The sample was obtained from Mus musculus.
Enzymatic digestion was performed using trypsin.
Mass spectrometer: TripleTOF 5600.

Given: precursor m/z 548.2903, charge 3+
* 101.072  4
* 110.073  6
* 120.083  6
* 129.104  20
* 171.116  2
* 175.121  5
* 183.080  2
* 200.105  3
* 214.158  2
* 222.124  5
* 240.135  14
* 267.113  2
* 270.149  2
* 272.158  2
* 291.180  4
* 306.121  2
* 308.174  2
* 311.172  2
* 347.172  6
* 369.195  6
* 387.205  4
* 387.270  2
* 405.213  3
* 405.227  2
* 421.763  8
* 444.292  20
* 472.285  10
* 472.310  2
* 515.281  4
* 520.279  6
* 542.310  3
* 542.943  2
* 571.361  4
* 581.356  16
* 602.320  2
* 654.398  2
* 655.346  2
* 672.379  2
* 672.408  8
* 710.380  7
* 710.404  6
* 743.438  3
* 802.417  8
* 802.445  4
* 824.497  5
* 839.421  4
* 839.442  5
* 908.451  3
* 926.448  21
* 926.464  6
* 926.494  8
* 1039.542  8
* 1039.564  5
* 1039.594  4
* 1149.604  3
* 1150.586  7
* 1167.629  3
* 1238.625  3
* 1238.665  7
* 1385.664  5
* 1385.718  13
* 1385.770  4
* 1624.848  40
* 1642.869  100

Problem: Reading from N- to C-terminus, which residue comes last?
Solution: R, that is, arginine.

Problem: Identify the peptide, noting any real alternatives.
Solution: EKFAQLSEEHGIVR (prob. 0.99)

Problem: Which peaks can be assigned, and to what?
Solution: [(175.121, "y1+ +R"), (387.270, "y3+ +IV"), (444.292, "y4+ +G"), (581.356, "y5+ +H"), (291.180, "y5++"), (710.404, "y6+ +E"), (839.442, "y7+ +E"), (926.464, "y8+ +S"), (1039.542, "y9+ +L"), (520.279, "y9++"), (1167.629, "y10+ +Q"), (1238.665, "y11+ +A"), (1385.718, "y12+ +F"), (405.213, "b3+ +EKF"), (908.451, "y8-H2O+"), (1149.604, "y10-H2O+"), (1150.586, "y10-NH3+"), (240.135, "b2-H2O+"), (387.205, "b3-H2O+"), (308.174, "int HGI"), (347.172, "int FAQ"), (101.072, "immonium Q"), (110.073, "immonium H"), (120.083, "immonium F")]

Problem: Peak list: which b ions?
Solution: b3.

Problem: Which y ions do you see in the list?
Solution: y1, y3, y4, y5, y6, y7, y8, y9, y10, y11 and y12.